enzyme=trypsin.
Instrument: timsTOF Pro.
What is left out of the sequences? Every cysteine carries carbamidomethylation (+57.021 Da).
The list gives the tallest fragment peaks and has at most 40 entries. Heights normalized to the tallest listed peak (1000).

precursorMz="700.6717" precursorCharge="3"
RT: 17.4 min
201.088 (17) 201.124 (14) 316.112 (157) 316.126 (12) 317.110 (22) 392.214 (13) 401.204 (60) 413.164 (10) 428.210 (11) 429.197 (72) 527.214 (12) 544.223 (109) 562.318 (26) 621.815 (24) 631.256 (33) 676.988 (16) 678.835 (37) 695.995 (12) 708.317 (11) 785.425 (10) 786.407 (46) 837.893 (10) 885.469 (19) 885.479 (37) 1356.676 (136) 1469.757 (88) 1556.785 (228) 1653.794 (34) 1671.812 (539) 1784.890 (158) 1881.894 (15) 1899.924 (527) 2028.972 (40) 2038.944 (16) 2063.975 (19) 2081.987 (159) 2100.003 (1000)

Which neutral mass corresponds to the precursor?
Mass (neutral) 2098.993 Da, computed as (m/z − 1.00728) × 3.

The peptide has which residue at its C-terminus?
K, that is, lysine.

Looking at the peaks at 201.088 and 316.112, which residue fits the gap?
The two peaks differ by 115.024; this matches aspartate (D), residue mass 115.027.

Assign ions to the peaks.
392.214 [y4], 562.318 [y6 +GL], 786.407 [y8 +SH], 885.479 [y9 +V], 621.815 [y12^2 +DEI], 1356.676 [y13 +N], 678.835 [y13^2], 1469.757 [y14 +L], 1556.785 [y15 +S], 1671.812 [y16 +D], 1784.890 [y17 +L], 1899.924 [y18 +D], 2028.972 [y19 +E], 201.088 [b2 +AE], 316.112 [b3 +D], 429.197 [b4 +L], 544.223 [b5 +D], 631.256 [b6 +S], 1653.794 [y16-H2O], 1881.894 [y18-H2O], 401.204 [a4], 2100.003 [precursor], 201.124 [int SL]

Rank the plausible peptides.
AEDLDSLNDEIVSHGLSTGK [high, 99%]

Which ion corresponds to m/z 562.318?
Identity of m/z 562.318: y6 - the last 6 residues (GLSTGK), charge 1+.